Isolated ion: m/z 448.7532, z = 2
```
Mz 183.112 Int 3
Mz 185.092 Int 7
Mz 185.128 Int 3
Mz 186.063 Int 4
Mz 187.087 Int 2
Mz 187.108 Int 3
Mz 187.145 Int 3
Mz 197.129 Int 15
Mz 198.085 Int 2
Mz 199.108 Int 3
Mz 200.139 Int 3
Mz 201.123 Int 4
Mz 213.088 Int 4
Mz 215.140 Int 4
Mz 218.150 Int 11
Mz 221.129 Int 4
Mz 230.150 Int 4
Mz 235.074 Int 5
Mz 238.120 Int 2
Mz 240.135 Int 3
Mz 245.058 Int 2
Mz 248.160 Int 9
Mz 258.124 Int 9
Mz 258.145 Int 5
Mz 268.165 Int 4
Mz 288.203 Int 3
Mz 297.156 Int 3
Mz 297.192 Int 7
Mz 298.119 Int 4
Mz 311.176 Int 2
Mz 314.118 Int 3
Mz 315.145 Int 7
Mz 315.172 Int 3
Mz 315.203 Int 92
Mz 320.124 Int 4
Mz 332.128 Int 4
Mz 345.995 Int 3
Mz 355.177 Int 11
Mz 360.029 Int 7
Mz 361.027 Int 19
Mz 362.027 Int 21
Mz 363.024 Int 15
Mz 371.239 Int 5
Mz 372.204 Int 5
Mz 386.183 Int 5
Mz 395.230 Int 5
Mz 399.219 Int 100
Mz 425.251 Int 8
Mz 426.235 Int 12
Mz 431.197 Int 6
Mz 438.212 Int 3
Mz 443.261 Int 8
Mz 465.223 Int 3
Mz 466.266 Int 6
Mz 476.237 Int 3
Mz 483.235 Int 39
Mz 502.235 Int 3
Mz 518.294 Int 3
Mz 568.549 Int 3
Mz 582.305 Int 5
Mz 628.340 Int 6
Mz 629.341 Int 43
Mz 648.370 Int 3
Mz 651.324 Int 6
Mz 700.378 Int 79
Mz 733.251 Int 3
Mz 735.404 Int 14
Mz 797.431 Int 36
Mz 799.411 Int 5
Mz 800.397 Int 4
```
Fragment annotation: y2 (218.150); y3 (315.203); y4 (443.261); y5 (629.341); y5^2 (315.172); y6 (700.378); y7 (797.431); y7^2 (399.219); b2 (197.129); b3 (268.165); b5 (582.305); y2-H2O (200.139); y2-NH3 (201.123); y3-H2O (297.192); y4-H2O (425.251); y4-NH3 (426.235); int(AW) (258.124); int(QPA) (297.156); int(WQ) (315.145); int(PAW) (355.177); int(AWQ) (386.183); int(PAWQ) (483.235); int(PAWQPA) (651.324)
Rank 1: VPAWQPAK [99%]
Formula: C43H65N11O10
Explained intensity: 68%
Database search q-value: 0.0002
Protein match: prolyl oligopeptidase (CT1301, Q8KCV9)
Position in protein: 634-641
Protein's organism: Chlorobaculum tepidum

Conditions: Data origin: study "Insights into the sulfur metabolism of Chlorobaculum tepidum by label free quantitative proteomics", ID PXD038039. The origin of the sample is Chlorobaculum tepidum TLS. Conditions of this sample: material: extracellular sulfur globules; time: 20 hours post incubation. Digestion was done with trypsin. Fragmentation technique: HCD.